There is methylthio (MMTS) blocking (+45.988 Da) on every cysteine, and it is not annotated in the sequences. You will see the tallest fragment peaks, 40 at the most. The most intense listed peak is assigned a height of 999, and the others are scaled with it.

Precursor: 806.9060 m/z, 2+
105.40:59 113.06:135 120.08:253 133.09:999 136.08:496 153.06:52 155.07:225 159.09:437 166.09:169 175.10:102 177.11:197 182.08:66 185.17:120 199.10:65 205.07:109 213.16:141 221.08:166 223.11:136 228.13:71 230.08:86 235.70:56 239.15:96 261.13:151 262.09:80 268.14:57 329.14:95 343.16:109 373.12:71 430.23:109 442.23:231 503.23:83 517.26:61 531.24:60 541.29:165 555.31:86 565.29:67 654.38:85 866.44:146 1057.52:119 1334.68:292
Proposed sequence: VLNDVLLQNM[Oxidation]YAGF
Posterior probability: 90%
Mods: oxidation on M10; Precursor error: +0.5 ppm; Explained intensity: 33%; Backbone bonds with an ion: 6 of 13; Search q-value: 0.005; Measured neutral mass: 1611.797 Da; Order taken from the database: V1-L2, N3-D4, L7-A12
Labelled peaks:
105.40 59 ?
113.06 135 ?
120.08 253 imm F
133.09 999 ?
136.08 496 imm Y
153.06 52 ?
155.07 225 ?
159.09 437 ?
166.09 169 y(1)
175.10 102 ?
177.11 197 ?
182.08 66 ?
185.17 120 a(2)
199.10 65 ?
205.07 109 ?
213.16 141 b(2)
221.08 166 ?
223.11 136 y(2)
228.13 71 ?
230.08 86 ?
235.70 56 ?
239.15 96 ?
261.13 151 ?
262.09 80 ?
268.14 57 ?
329.14 95 int. NDV
343.16 109 int. LND
373.12 71 ?
430.23 109 ?
442.23 231 b(4)
503.23 83 int. LQNM[Oxidation]
517.26 61 ?
531.24 60 ?
541.29 165 b(5)
555.31 86 ?
565.29 67 ?
654.38 85 b(6)
866.44 146 ?
1057.52 119 ?
1334.68 292 ?

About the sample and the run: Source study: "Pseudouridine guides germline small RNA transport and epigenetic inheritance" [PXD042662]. The sample originates from Arabidopsis thaliana. Enzymatic digestion was performed using trypsin. Instrument | Orbitrap Exploris 480.